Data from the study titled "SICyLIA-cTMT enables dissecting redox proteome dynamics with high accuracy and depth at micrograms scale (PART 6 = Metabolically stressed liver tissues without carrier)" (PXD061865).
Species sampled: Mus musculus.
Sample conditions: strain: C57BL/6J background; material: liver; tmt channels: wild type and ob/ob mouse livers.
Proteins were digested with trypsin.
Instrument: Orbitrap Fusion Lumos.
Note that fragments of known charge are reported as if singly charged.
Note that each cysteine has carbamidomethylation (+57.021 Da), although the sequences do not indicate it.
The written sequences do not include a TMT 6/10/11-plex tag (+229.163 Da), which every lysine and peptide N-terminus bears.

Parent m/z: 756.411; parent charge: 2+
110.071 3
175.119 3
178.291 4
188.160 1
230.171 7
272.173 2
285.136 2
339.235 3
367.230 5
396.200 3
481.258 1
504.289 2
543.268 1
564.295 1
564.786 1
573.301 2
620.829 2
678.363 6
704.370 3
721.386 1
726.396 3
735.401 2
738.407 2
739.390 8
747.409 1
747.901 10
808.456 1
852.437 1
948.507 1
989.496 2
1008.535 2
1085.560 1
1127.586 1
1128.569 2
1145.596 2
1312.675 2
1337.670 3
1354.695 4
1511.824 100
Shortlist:
1. HHAEHSVGRPR (secure, 99%)
Modified residues: only the fixed ones | Intensity explained: 75% | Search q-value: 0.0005 | Source protein: Fibronectin (Fn1, P11276) | Species: Mus musculus
Ions assigned:
ion	m/z
y1+	175.119
y2+	272.173
y7+	808.456
y9+	1008.535
y10+	1145.596
y10++	573.301
b1+	367.230
b2+	504.289
b4+	704.370
b9++	620.829
y10-H2O+	1127.586
y10-NH3+	1128.569
y10-H2O++	564.295
y10-NH3++	564.786
a1+	339.235
prec-H2O++	747.409
prec-NH3++	747.901
prec+	1511.824
immonium H	110.071
intact tag	230.171